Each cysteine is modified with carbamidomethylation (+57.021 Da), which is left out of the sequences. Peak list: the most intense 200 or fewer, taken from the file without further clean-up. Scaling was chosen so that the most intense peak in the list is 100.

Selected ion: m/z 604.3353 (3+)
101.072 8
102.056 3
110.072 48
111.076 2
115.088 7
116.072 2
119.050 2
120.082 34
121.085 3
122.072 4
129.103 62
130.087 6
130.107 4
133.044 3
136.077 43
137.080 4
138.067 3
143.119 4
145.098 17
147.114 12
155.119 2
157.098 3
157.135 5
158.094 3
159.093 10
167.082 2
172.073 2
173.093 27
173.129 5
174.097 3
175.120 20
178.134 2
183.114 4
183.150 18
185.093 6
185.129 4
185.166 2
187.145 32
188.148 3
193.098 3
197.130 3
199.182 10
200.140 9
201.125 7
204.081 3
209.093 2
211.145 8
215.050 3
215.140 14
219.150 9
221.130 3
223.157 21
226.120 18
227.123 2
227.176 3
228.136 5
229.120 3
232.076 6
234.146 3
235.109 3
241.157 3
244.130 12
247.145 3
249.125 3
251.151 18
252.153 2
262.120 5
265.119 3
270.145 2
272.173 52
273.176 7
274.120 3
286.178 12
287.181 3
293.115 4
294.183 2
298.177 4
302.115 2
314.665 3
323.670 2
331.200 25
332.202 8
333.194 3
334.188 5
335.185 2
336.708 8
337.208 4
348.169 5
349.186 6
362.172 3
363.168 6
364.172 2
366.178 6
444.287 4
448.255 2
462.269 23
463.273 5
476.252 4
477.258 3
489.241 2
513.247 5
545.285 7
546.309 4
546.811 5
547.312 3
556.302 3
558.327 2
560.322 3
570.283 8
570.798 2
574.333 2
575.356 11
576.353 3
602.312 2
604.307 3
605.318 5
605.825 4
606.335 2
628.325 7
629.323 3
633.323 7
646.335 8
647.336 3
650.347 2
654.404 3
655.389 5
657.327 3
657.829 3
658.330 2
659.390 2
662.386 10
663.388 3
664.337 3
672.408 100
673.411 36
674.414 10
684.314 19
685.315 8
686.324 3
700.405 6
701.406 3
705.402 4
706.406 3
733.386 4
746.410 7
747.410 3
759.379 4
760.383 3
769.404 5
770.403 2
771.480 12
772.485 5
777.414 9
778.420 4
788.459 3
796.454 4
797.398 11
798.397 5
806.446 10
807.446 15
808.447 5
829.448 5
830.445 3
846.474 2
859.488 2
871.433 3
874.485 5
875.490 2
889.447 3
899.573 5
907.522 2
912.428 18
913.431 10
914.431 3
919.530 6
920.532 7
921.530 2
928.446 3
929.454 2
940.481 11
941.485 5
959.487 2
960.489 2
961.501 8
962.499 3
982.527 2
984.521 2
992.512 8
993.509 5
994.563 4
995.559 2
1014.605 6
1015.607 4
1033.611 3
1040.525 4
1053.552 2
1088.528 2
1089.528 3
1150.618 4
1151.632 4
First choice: HLDFGNIDKVPLSSLR
Confidence: 99%
Modified residues: none
Chemical formula: C81H131N23O24
Mass error: +5.7 ppm
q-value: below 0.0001
Organism: Candida albicans
Measured neutral mass: 1809.984 Da
Stretches of unproven order: H1-L2, G5-N6, S13-L15
Ion assignments: 110.072 -> imm(H), 111.076 -> imm(H) 13C, 120.082 -> imm(F), 121.085 -> imm(F) 13C, 158.094 -> y1-NH3, 175.120 -> y1, 223.157 -> a2, 251.151 -> b2, 252.153 -> b2 13C, 298.177 -> internal PLS, 336.708 -> y6^2, 337.208 -> y6^2 13C, 348.169 -> b3-H2O, 366.178 -> b3, 462.269 -> y4, 463.273 -> y4 13C, 513.247 -> b4, 558.327 -> y5-NH3, 575.356 -> y5, 654.404 -> y6-H2O, 655.389 -> y6-NH3, 672.408 -> y6, 673.411 -> y6 13C, 674.414 -> y6 13C2, 684.314 -> b6, 685.315 -> b6 13C, 686.324 -> b6 13C2, 769.404 -> a7, 770.403 -> a7 13C, 771.480 -> y7, 772.485 -> y7 13C, 797.398 -> b7, 798.397 -> b7 13C, 899.573 -> y8, 912.428 -> b8, 913.431 -> b8 13C, 914.431 -> b8 13C2, 1014.605 -> y9, 1015.607 -> y9 13C, 1040.525 -> b9
Probably co-isolated: TAIITFNIPSK/2 at m/z 602.85, with 147.114 -> y1, 173.093 -> b2, 234.146 -> y2, 286.178 -> b3, 331.200 -> y3, 444.287 -> y4, 806.446 -> y7, 919.530 -> y8

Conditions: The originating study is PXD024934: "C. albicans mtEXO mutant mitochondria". The sample derives from Candida albicans. Recorded for this sample: material: isolated mitochondria; extract: FASP trypsin digest. Digestion was done with trypsin. The instrument in this experiment was LTQ Orbitrap Elite; ions were fragmented by HCD.